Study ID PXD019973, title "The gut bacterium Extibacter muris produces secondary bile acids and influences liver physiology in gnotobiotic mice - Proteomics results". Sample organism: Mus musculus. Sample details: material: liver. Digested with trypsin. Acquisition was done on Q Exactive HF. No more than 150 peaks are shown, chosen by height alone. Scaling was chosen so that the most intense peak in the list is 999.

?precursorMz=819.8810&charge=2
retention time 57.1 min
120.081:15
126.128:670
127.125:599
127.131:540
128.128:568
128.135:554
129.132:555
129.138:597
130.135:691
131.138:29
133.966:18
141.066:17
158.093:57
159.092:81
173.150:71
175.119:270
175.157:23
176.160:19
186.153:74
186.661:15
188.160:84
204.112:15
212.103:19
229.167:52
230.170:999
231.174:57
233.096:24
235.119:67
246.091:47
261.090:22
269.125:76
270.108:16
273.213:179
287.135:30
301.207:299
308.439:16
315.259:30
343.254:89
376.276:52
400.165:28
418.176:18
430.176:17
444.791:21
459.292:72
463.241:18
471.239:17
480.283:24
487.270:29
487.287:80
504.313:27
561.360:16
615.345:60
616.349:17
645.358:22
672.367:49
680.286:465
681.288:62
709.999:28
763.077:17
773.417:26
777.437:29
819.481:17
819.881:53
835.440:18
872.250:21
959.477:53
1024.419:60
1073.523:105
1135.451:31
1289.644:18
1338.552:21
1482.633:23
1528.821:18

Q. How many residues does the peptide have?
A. Residue count: 13.

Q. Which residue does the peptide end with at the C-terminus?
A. Residue: arginine (R).

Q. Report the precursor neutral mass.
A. 1637.747 Da [(m/z − 1.00728) × 2].

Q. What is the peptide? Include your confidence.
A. [TMT6plex]-AWQGTADGGMMER
Estimated confidence: 0.99

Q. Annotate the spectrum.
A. 230.17 intact tag, 130.14 reporter, 126.13 reporter, 127.13 reporter, 129.14 reporter, 128.13 reporter, 129.13 reporter, 128.14 reporter, 127.13 reporter, 680.29 y6, 301.21 b1, 175.12 y1, 273.21 a1, 1073.52 b9, 159.09 Imm-W, 487.29 b2, 459.29 a2, 681.29 y6 iso1, 1024.42 y10, 615.35 b3, 158.09 y1-NH3, 231.17 intact tag iso1, 819.88 p²⁺, 959.48 b7, 672.37 b4, 246.09 int. GGM, 1135.45 y11-NH3, 287.14 y2-NH3, 131.14 reporter, 773.42 b5, 233.10 int. ME-CO, 261.09 int. ME, 1338.55 y12, 418.18 y3-NH3, 616.35 b3 iso1

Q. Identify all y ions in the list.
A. y1, y6, y10 and y12.

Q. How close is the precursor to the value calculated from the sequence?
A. m/z calculated: 819.8819. Resulting error: -1.1 ppm.